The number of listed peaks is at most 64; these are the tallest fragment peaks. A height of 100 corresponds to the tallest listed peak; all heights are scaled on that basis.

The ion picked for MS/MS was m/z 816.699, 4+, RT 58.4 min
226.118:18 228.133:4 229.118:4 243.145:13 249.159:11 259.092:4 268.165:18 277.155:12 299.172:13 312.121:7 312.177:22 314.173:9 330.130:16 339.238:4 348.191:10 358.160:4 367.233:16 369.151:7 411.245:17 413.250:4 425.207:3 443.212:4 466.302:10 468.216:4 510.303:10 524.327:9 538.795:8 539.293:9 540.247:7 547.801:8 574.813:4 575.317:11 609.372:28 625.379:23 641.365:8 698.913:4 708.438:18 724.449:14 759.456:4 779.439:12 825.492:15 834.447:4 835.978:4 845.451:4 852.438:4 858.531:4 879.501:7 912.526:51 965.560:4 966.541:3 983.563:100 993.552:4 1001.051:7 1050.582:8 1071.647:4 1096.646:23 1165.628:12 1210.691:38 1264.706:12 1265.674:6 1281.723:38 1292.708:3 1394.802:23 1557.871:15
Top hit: NKPVAVVGGGNTAVEEALYLANIASTVTLVHR
Estimated probability: 99%
Modified residues: none; Molecular formula: C144H239N41O45; Monoisotopic mass: 3262.7674 Da; Bond coverage: 24 of 31; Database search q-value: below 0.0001
Ions assigned:
226.118 18 b(2)-NH3
228.133 4 int NI
229.118 4 int VE
243.145 13 b(2)
249.159 11 int LY-CO
259.092 4 int EE
268.165 18 int PVA
277.155 12 int LY
299.172 13 int LAN
312.121 7 int EEA-H2O
312.177 22 y(2)
314.173 9 int EAL
330.130 16 int EEA
339.238 4 ?
348.191 10 int ALY
358.160 4 int VEE
367.233 16 int PVAV
369.151 7 ?
411.245 17 y(3)
413.250 4 y(7)(2+)
425.207 3 ?
443.212 4 int EEAL
466.302 10 int PVAVV
468.216 4 ?
510.303 10 b(5)
524.327 9 y(4)
538.795 8 b(12)-H2O(2+)
539.293 9 b(12)-NH3(2+)
540.247 7 ?
547.801 8 b(12)(2+)
574.813 4 ?
575.317 11 ?
609.372 28 b(6)
625.379 23 y(5)
641.365 8 y(12)(2+)
698.913 4 ?
708.438 18 b(7)
724.449 14 y(6)
759.456 4 ?
779.439 12 y(14)(2+)
825.492 15 y(7)
834.447 4 ?
835.978 4 y(15)(2+)
845.451 4 b(18)-NH3(2+)
852.438 4 ?
858.531 4 ?
879.501 7 b(10)
912.526 51 y(8)
965.560 4 y(9)-H2O
966.541 3 y(9)-NH3
983.563 100 y(9)
993.552 4 b(11)
1001.051 7 ?
1050.582 8 y(31)(3+)
1071.647 4 ?
1096.646 23 y(10)
1165.628 12 b(13)
1210.691 38 y(11)
1264.706 12 b(14)
1265.674 6 ?
1281.723 38 y(12)
1292.708 3 ?
1394.802 23 y(13)
1557.871 15 y(14)

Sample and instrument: Protease for the digest: trypsin. For these measurements the instrument was Q Exactive.